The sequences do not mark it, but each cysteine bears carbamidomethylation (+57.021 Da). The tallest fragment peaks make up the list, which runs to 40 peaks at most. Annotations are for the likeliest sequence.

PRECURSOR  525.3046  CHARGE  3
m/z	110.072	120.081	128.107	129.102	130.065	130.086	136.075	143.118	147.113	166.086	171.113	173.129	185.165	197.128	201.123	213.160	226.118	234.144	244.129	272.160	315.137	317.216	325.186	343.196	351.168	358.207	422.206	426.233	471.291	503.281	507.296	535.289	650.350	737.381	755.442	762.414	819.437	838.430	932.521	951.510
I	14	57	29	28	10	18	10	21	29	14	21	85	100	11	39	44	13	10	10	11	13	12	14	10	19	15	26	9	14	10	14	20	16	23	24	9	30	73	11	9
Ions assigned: y1 = 147.113, y3 = 351.168, y4 = 422.206, y5 = 535.289, y8 = 762.414, y9 = 819.437, y10 = 932.521, b2 = 201.123, b3 = 272.160, b4 = 343.196, y1-H2O = 129.102, y1-NH3 = 130.086, y4-CH4SO = 358.207, y5-CH4SO = 471.291, y9-CH4SO = 755.442, b4-H2O = 325.186, b5-H2O = 426.233, a2 = 173.129, internal-AAT-H2O = 226.118, internal-AAT = 244.129
Rank 1: SLAATVVLGGGLLAGM(ox)K (99%)
Modified residues: oxidation on M16
Error: +0.7 ppm
Cleavages seen: 10 of 16
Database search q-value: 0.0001
Protein match: Synthesis of cytochrome C oxidase 1 (LOC100229366, H0Z637)
Likely co-fragmented peptide: VLTSFGEAVK/2 at m/z 525.79, with b2 = 213.160, y3 = 317.216, y5 = 503.281, y6 = 650.350, y7 = 737.381, y8 = 838.430, y9 = 951.510

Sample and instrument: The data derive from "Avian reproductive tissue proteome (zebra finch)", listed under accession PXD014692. Sample from Taeniopygia guttata. Conditions of this sample: run type: fraction series; extract: RIPA buffer protein extract, SDS-PAGE in-gel tryptic digest. The proteins were cleaved with trypsin. Spectra were acquired by HCD fragmentation; the instrument was Q Exactive.